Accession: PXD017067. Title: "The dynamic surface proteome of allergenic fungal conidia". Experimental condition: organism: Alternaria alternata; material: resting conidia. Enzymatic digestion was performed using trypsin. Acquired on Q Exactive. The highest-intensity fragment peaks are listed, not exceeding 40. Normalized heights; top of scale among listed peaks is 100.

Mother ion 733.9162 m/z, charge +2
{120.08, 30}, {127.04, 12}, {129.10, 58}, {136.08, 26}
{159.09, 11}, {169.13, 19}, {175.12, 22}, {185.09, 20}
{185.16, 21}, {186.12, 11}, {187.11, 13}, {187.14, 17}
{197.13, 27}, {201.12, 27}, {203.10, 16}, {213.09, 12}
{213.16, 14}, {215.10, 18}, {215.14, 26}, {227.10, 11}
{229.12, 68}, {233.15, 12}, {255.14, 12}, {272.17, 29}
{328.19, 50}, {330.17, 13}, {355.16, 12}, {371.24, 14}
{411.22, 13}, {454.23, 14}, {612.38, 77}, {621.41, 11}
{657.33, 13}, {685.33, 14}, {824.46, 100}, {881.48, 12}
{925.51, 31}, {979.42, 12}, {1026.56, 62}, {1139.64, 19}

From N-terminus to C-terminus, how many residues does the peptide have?
Residue count: 14.

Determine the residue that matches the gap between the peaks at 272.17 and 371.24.
The two peaks differ by 99.07; this matches valine (V), residue mass 99.07.

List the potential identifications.
  IDVLTTPDAAVVPR (prob. 99%)

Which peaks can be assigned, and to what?
175.12 = y1, 272.17 = y2, 371.24 = y3, 612.38 = y6, 824.46 = y8, 925.51 = y9, 1026.56 = y10, 1139.64 = y11, 229.12 = b2, 328.19 = b3, 255.14 = y2-NH3, 201.12 = a2, 169.13 = internal VP-CO, 185.09 = internal PD-CO, 185.16 = internal VL-CO, 187.11 = internal DV-CO, 187.14 = internal LT-CO, 197.13 = internal VP, 203.10 = internal TT, 213.09 = internal PD, 213.16 = internal VL, 215.10 = internal DV, 215.14 = internal LT, 355.16 = internal PDAA, 454.23 = internal PDAAV

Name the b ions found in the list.
b2 and b3.

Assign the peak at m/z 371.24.
mz=371.24; ion=y3; description=the last 3 residues (VPR), charge 1+

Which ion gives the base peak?
m/z 824.46 is y8: the last 8 residues (PDAAVVPR), charge 1+.